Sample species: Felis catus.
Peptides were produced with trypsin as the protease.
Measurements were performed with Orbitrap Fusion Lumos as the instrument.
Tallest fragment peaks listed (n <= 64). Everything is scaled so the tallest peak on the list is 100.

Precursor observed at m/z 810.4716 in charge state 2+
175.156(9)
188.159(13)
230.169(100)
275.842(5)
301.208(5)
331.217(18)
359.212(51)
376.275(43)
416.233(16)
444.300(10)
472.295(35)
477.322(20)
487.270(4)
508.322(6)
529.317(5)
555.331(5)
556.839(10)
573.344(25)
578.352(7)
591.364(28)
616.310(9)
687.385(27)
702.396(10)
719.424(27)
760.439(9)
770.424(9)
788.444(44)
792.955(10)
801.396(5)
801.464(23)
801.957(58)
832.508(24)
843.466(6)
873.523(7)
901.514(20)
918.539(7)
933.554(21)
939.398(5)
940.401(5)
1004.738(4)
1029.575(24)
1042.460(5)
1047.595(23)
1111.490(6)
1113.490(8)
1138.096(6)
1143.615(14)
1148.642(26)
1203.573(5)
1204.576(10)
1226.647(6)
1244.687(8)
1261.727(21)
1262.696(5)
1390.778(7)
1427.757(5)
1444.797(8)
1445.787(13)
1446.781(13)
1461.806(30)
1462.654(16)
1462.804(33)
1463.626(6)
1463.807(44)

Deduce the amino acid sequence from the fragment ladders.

The precursor's neutral mass is 1618.929 Da, given m/z 810.4716 and charge 2+.

We read the y series from the C-terminus, starting from water plus a proton (19.018):
y1 376.275: +357.257 = K(+229.16)
y2 477.322: +101.047 = T
y3 591.364: +114.042 = N
y4 719.424: +128.060 = Q
y5 832.508: +113.084 = L/I
y6 933.554: +101.046 = T
y7 1047.595: +114.041 = N
y8 1148.642: +101.047 = T
y9 1261.727: +113.085 = L/I
Interval from the last y ion to the full peptide (MH+): 358.21 = E with the terminal +229.16

b ladder as read from the N-terminus, with a proton (1.007) as the base:
b1 359.212: +358.205 = E with the terminal +229.16
b2 472.295: +113.083 = L/I
b3 573.344: +101.049 = T
b4 687.385: +114.041 = N
b6 901.514: +214.129 = a gap (could be L/I + T, in either order)
b7 1029.575: +128.061 = Q
b8 1143.615: +114.040 = N
Going from the last b ion to the whole peptide (MH+ minus water): 458.31 = a gap (could be K(+229.16) + T, in either order)

The peptide matched here is [+229.1629]-ELTNTLQNTK[+229.1629]; its mass is calculated as 1618.930 Da. The ladders do not distinguish L from I.

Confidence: confident, 99%
Identified fragments:
mz,ion
230.169,intact tag
331.217,a1+
359.212,b1+
376.275,y1+
444.300,a2+
472.295,b2+
477.322,y2+
555.331,b3-H2O+
573.344,b3+
591.364,y3+
687.385,b4+
702.396,y4-NH3+
719.424,y4+
770.424,b5-H2O+
801.464,precursor-H2O++
801.957,precursor-NH3++
832.508,y5+
873.523,a6+
901.514,b6+
933.554,y6+
1029.575,b7+
1047.595,y7+
1143.615,b8+
1148.642,y8+
1226.647,b9-H2O+
1261.727,y9+
Looks chimeric with: [+229.1629]-ADAEC[+57.0215]YTAMK[+229.1629], 2+, precursor 809.40. Ions: b2+ 416.233, b3+ 487.270, y3+ 578.352, b4+ 616.310, b8+ 1111.490